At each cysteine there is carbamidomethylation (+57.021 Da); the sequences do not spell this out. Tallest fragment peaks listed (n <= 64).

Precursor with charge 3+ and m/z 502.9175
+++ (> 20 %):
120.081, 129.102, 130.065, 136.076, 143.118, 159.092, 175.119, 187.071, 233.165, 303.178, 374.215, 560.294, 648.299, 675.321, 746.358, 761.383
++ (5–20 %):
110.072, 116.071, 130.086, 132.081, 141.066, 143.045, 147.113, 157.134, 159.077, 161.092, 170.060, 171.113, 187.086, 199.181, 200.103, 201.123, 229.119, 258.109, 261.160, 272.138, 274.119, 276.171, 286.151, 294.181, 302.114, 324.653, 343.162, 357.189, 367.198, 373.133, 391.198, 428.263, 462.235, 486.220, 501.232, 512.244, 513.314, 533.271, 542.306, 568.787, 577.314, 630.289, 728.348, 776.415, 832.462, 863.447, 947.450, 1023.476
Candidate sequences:
1) FKDAADIADWAQR	99%
Calculated mass: 1505.7263 Da | Error: +2.9 ppm | Explained intensity: 67% | Cleavages seen: 11 of 12 | Protein's organism: Acetivibrio thermocellus
Peak identities:
120.081 imm(F)
159.077 int. DA-CO
159.092 imm(W)
175.119 y1
187.071 int. DA
200.103 int. AQ
201.123 int. DI-CO
229.119 int. DI
258.109 int. DAA
272.138 y4-NH3++
274.119 int. DW-CO
276.171 b2
286.151 y2-NH3
302.114 int. DW
303.178 y2
324.653 b6++
357.189 y3-NH3
373.133 int. DAAD
374.215 y3
391.198 b3
462.235 b4
533.271 b5
560.294 y4
630.289 b6-H2O
648.299 b6
675.321 y5
728.348 y6-H2O
746.358 y6
761.383 b7
947.450 b9

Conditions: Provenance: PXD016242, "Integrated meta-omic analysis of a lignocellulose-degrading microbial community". Sample details: organism: SEM1b microbial consortium (Ruminiclostridium thermocellum, Coprothermobacter proteolyticus, Methanothermobacter thermautotrophicus and others); material: cells from culture; medium: spruce cellulose medium; time: 38 h. The peptides result from digestion with trypsin. The peptide ions were fragmented by HCD; the mass spectrometer was Q Exactive.